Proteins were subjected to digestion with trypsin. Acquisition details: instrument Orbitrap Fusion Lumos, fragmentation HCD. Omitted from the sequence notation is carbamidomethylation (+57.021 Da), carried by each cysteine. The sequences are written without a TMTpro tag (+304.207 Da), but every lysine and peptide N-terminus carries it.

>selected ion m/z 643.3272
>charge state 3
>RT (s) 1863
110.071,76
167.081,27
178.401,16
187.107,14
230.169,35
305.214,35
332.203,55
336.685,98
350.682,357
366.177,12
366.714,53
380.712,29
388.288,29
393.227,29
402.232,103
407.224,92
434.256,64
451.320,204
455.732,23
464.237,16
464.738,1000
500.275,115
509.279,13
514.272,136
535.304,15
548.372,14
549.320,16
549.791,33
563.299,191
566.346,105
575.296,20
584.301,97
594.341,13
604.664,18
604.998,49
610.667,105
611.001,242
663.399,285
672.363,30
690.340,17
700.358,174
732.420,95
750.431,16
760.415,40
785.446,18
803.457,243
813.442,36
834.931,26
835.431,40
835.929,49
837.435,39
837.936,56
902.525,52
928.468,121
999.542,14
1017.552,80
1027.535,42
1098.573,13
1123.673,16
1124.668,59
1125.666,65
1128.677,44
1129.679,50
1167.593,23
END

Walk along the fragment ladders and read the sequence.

The precursor's neutral mass is 1926.960 Da, given m/z 643.3272 and charge 3+.

Beginning at water plus a proton (19.018), read the y ions from the C-terminus:
y1 451.320: +432.302 = K(+304.21)
y2 566.346: +115.026 = D
y3 663.399: +97.053 = P
End of the y ladder to MH+: 1264.57 = a gap, left open

We read the b series from the N-terminus, starting from a proton (1.007):
b1 434.256: +433.249 = E with the terminal +304.21
b2 563.299: +129.043 = E
b3 700.358: +137.059 = H
b4 813.442: +113.084 = L/I
b5 928.468: +115.026 = D
b6 1027.535: +99.067 = V
b7 1098.573: +71.038 = A

Given the precursor mass, the b ion at 1098.573 and the y ion at 663.399 break bonds that are 167.00 apart: S(+79.97)

Peptide match EEHLDVAS[Phospho]PDK; calc. mass 1926.959 Da. The mass differences alone cannot distinguish L from I.

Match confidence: confident, 99%
Identified fragments: y(1)+ (451.320); y(2)+ (566.346); y(3)+ (663.399); y(3)++ (332.203); b(1)+ (434.256); b(2)+ (563.299); b(3)+ (700.358); b(3)++ (350.682); b(4)+ (813.442); b(4)++ (407.224); b(5)+ (928.468); b(5)++ (464.738); b(6)+ (1027.535); b(6)++ (514.272); b(7)+ (1098.573); b(7)++ (549.791); y(2)-NH3+ (549.320); y(4)-H3PO4+ (732.420); y(4)-H3PO4++ (366.714); y(5)-H3PO4+ (803.457); y(5)-H3PO4++ (402.232); y(6)-H3PO4+ (902.525); y(7)-H3PO4+ (1017.552); y(7)-H3PO4++ (509.279); b(5)-H2O++ (455.732); b(8)-H3PO4+ (1167.593); b(8)-H3PO4++ (584.301); b(10)-H3PO4++ (690.340); a(2)+ (535.304); a(3)+ (672.363); a(4)+ (785.446); a(6)+ (999.542); parent-H3PO4+++ (610.667); internal-HLD (366.177); immonium H (110.071); whole tag (305.214)